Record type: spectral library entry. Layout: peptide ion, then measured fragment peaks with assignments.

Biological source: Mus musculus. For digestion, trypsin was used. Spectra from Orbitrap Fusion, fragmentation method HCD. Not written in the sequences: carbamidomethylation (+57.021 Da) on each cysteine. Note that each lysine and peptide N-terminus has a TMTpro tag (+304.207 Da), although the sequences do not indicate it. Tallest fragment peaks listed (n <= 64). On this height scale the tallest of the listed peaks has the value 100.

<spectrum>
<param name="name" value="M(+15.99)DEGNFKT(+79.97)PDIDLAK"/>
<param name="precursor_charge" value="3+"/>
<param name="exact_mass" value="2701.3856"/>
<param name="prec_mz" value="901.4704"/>
<mz_array>190.280 191.917 230.170 232.178 233.181 250.662 305.215 369.263 388.255 388.288 449.269 451.320 452.251 475.320 487.115 491.289 503.278 522.356 567.278 632.322 635.443 691.884 723.883 732.898 733.400 750.465 761.071 761.160 765.399 767.607 767.708 803.388 839.444 841.809 847.479 853.486 863.138 863.556 867.387 868.811 871.942 874.134 874.814 880.139 888.440 950.458 1002.983 1075.632 1146.553 1158.667 1184.653 1190.146 1190.649 1196.640 1199.660 1201.663 1222.150 1231.641 1305.655 1311.679 1325.545 1353.196 1373.678 2608.940</mz_array>
<intensity_array>10 9 54 9 19 12 31 10 9 15 17 61 11 12 12 19 21 34 17 11 56 24 12 9 73 32 9 14 81 17 10 9 11 10 91 18 8 38 11 48 9 11 18 11 10 8 8 100 9 24 15 18 30 8 10 13 9 10 16 10 9 8 8 9</intensity_array>
<ion>"" "" "" "" "" "" "whole tag" "" "" "" "" "y1" "b1" "" "" "" "b2-CH4SO" "y2" "b2" "b3-CH4SO" "y3" "" "b7++" "" "" "y4" "" "" "b8-H3PO4++" "" "" "b5-CH4SO" "" "" "" "" "" "y5" "b5" "precursor-H3PO4+++" "" "" "" "precursor-CH4SO+++" "" "b6-CH4SO" "" "y7" "" "y8-H3PO4" "" "" "" "" "" "" "" "" "" "" "" "" "" ""</ion>
</spectrum>
ID confidence: 99%

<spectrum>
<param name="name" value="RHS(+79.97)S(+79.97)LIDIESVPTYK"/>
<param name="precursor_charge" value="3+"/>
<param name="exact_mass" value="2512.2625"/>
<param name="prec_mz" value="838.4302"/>
<mz_array>110.071 167.082 171.113 175.119 183.150 190.292 191.889 199.108 211.145 228.918 230.171 250.626 305.216 334.202 368.713 377.718 388.253 406.746 411.257 417.702 425.256 434.260 451.320 460.246 461.315 467.800 474.243 487.140 509.235 530.787 539.310 548.315 565.777 579.775 588.298 597.306 614.384 637.288 644.844 660.374 667.399 679.835 693.830 694.885 695.384 703.891 709.361 715.434 735.423 735.924 739.431 743.873 752.879 758.355 761.161 767.591 789.438 792.858 812.485 841.962 885.477 911.558 998.585 1068.556</mz_array>
<intensity_array>9 6 8 4 7 5 5 6 5 5 6 5 8 12 15 6 5 19 6 8 7 6 36 5 5 6 32 9 6 8 24 6 9 8 28 6 33 32 7 16 8 5 5 21 22 15 13 19 9 13 5 25 8 8 9 9 9 13 100 8 5 5 9 9</intensity_array>
<ion>"immonium H" "" "PT-CO internal" "" "" "" "" "PT internal" "" "" "" "" "whole tag" "b3-H3PO4++" "" "" "" "y4++" "" "b4-H3PO4++" "" "" "y1" "" "b1" "" "b5-H3PO4++" "" "" "b6-H3PO4++" "" "" "" "b6++" "b7-H3PO4++" "" "y2" "b7++" "b8-H3PO4++" "" "b3-H3PO4" "" "b8++" "" "" "" "b9-H3PO4++" "y3" "" "" "" "" "b10-H3PO4++" "b9++" "" "" "" "b10-H2O++" "y4" "" "" "y5" "y6" ""</ion>
</spectrum>
ID confidence: 99%

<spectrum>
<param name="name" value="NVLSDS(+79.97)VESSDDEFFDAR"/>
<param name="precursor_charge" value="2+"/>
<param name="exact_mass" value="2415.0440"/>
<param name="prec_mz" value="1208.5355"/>
<mz_array>112.087 120.081 122.828 151.640 158.093 175.119 191.921 228.912 228.925 229.130 230.171 246.139 246.156 250.673 305.215 361.183 391.263 419.258 487.116 490.333 491.217 491.290 518.326 603.415 631.409 655.321 718.444 761.122 767.628 767.720 784.362 833.468 899.391 902.492 1001.562 1101.446 1130.604 1142.027 1150.543 1159.542 1159.787 1168.546 1170.473 1188.479 1199.516 1317.529 1325.556 1353.043 1416.593 1419.700 1485.615 1504.647 1534.714 1583.605 1600.644 1687.675 1800.752 1899.834 2072.919 2144.952 2157.944 2160.951 2161.956 2181.985</mz_array>
<intensity_array>4 4 5 6 4 15 8 5 4 5 9 4 100 9 9 6 4 38 6 13 3 5 32 6 33 10 9 6 4 7 31 18 22 9 8 6 6 4 12 84 5 23 4 13 3 7 7 4 9 5 17 3 4 3 6 10 9 5 7 4 10 7 11 4</intensity_array>
<ion>"immonium R-NH3" "immonium F" "" "" "y1-NH3" "y1" "" "" "" "y2-NH3" "" "" "y2" "" "whole tag" "y3" "a1" "b1" "" "a2" "" "" "b2" "a3" "b3" "y5" "b4" "" "" "" "y6" "b5" "y7" "b6-H3PO4" "b7-H3PO4" "y9" "b8-H3PO4" "" "" "precursor-H3PO4++" "" "" "y10-H2O" "y10" "precursor-H2O++" "y11" "" "" "y12" "b11-H3PO4" "y13-H3PO4" "" "b12-H3PO4" "" "y14-H3PO4" "y15-H3PO4" "y16-H3PO4" "y17-H3PO4" "b16-H3PO4" "" "" "" "" ""</ion>
</spectrum>
ID confidence: 99%